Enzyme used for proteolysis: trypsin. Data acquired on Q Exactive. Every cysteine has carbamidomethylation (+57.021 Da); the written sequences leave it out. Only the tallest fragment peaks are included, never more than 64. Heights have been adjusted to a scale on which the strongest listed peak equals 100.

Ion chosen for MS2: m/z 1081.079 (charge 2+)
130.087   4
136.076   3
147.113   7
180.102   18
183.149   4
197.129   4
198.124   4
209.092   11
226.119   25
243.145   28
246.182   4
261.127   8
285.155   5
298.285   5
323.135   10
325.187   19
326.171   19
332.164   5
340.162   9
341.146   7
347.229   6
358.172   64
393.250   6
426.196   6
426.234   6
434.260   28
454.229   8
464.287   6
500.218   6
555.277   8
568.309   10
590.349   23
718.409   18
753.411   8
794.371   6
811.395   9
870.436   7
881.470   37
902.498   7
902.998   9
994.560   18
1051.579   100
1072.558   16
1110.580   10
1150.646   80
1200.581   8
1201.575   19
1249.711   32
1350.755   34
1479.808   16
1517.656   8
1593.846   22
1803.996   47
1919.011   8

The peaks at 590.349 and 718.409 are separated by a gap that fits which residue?
The peaks are 128.060 apart, matching glutamine (Q) with residue mass 128.059.

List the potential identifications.
NKDPLNETVVGLYQK(fo)SSLK
Confidence in the match: 0.90

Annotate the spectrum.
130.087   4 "y1-NH3"
136.076   3 "imm(Y)"
147.113   7 "y1"
180.102   18 "n/a"
183.149   4 "n/a"
197.129   4 "n/a"
198.124   4 "n/a"
209.092   11 "n/a"
226.119   25 "b2-NH3"
243.145   28 "b2"
246.182   4 "n/a"
261.127   8 "n/a"
285.155   5 "internal QK(fo)"
298.285   5 "n/a"
323.135   10 "n/a"
325.187   19 "internal PLN"
326.171   19 "internal DPL"
332.164   5 "n/a"
340.162   9 "b3-H2O"
341.146   7 "b3-NH3"
347.229   6 "y3"
358.172   64 "b3"
393.250   6 "n/a"
426.196   6 "n/a"
426.234   6 "n/a"
434.260   28 "y4"
454.229   8 "internal PLNE"
464.287   6 "n/a"
500.218   6 "n/a"
555.277   8 "internal PLNET"
568.309   10 "b5"
590.349   23 "y5"
718.409   18 "y6"
753.411   8 "n/a"
794.371   6 "b7-NH3"
811.395   9 "b7"
870.436   7 "n/a"
881.470   37 "y7"
902.498   7 "y16^2"
902.998   9 "y16^2 iso1"
994.560   18 "y8"
1051.579   100 "y9"
1072.558   16 "precursor-NH3^2"
1110.580   10 "b10"
1150.646   80 "y10"
1200.581   8 "n/a"
1201.575   19 "n/a"
1249.711   32 "y11"
1350.755   34 "y12"
1479.808   16 "y13"
1517.656   8 "n/a"
1593.846   22 "y14"
1803.996   47 "y16"
1919.011   8 "y17"

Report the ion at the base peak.
That's y9 at m/z 1051.579, in other words the last 9 residues (GLYQKSSLK), charge 1+.

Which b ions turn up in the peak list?
b2, b3, b5, b7 and b10.

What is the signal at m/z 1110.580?
m/z 1110.580 is assigned as b10, that is, the first 10 residues (NKDPLNETVV), charge 1+.